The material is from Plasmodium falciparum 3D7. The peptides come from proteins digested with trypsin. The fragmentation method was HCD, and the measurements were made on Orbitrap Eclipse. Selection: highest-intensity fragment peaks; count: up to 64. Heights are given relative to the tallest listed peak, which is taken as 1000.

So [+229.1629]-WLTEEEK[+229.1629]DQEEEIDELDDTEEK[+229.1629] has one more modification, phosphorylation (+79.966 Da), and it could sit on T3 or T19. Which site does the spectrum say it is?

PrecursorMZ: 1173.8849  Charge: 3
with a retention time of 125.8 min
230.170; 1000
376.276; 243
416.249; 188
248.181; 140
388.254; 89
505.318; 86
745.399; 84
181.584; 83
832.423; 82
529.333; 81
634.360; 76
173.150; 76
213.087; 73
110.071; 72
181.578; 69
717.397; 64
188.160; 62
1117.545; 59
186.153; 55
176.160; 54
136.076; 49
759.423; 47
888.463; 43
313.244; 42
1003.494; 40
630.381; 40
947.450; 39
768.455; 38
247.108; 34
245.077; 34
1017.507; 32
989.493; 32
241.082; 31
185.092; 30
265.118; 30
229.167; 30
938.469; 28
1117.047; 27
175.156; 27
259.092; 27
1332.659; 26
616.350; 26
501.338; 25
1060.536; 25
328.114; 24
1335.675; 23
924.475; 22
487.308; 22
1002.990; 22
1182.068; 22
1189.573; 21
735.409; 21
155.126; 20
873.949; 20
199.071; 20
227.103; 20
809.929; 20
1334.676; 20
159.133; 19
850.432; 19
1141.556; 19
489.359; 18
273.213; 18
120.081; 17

Evidence: b8^2 at 745.399, b4 at 759.423 and b5 at 888.463. Fits T19. Does not fit T3. T19 carries the modification: [+229.1629]-WLTEEEK[+229.1629]DQEEEIDELDDT[+79.9663]EEK[+229.1629].

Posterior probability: 99%
Marked peaks: 230.17 -> intact tag | 376.28 -> y1 | 388.25 -> a1 | 416.25 -> b1 | 487.31 -> y2-18 | 501.34 -> a2 | 505.32 -> y2 | 529.33 -> b2 | 616.35 -> y3-18 | 630.38 -> b3 | 634.36 -> y3 | 717.40 -> y4-98 | 745.40 -> b8^2 | 759.42 -> b4 | 832.42 -> y5-98 | 873.95 -> b10^2 | 888.46 -> b5 | 938.47 -> b11^2 | 947.45 -> y6-98 | 1002.99 -> b12^2 | 1003.49 -> b12^2 M+1 | 1017.51 -> b6 | 1060.54 -> y7-98 | 1117.05 -> b14^2 | 1117.55 -> b14^2 M+1 | 1189.57 -> y8-98